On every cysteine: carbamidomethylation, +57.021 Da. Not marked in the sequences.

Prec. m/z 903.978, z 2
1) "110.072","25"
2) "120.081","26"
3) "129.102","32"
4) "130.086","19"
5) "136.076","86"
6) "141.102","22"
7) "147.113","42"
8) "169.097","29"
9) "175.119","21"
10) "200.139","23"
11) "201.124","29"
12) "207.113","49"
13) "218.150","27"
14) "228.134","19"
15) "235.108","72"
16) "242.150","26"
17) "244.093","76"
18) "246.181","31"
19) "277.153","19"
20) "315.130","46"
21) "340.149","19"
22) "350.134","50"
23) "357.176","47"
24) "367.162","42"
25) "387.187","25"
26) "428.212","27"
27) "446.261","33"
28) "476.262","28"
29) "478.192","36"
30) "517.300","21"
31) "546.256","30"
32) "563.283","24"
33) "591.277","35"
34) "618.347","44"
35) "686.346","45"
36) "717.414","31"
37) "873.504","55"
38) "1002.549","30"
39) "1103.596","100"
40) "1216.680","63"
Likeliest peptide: YADQLITEGVVTAAEVK 99%
Mods: none | Bonds covered: 13 of 16 | Measured neutral mass: 1805.941 Da | Residues whose order the peaks leave open: Y1-A2, G9-V10, A14-E15
Peak assignments: {"147.113": "y1+ +K", "246.181": "y2+ +V", "446.261": "y4+ +AE", "517.300": "y5+ +A", "618.347": "y6+ +T", "717.414": "y7+ +V", "873.504": "y9+ +GV", "1002.549": "y10+ +E", "1103.596": "y11+ +T", "1216.680": "y12+ +I", "235.108": "b2+ +YA", "350.134": "b3+ +D", "478.192": "b4+ +Q", "591.277": "b5+ +L", "129.102": "y1-H2O+", "130.086": "y1-NH3+", "686.346": "b6-H2O+", "207.113": "a2+", "563.283": "a5+", "201.124": "int. VT", "242.150": "int. QL", "244.093": "int. DQ", "315.130": "int. ADQ", "357.176": "int. DQL", "387.187": "int. TEGV", "428.212": "int. ADQL", "136.076": "Imm-Y"}

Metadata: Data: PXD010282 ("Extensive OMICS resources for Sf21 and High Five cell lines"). The study's record names Spodoptera frugiperda and Trichoplusia ni. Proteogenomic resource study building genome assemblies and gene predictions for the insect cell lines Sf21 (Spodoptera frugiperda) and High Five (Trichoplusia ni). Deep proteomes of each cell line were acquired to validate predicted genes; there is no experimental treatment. Conditions of this sample: strain: Sf21; material: cells; extract: tryptic peptides, high pH reversed-phase prefractionated; method: MaxQuant Andromeda peak list, HCD FTMS. The digestion used trypsin. The software merged each recognised isotope cluster into one peak at charge 1.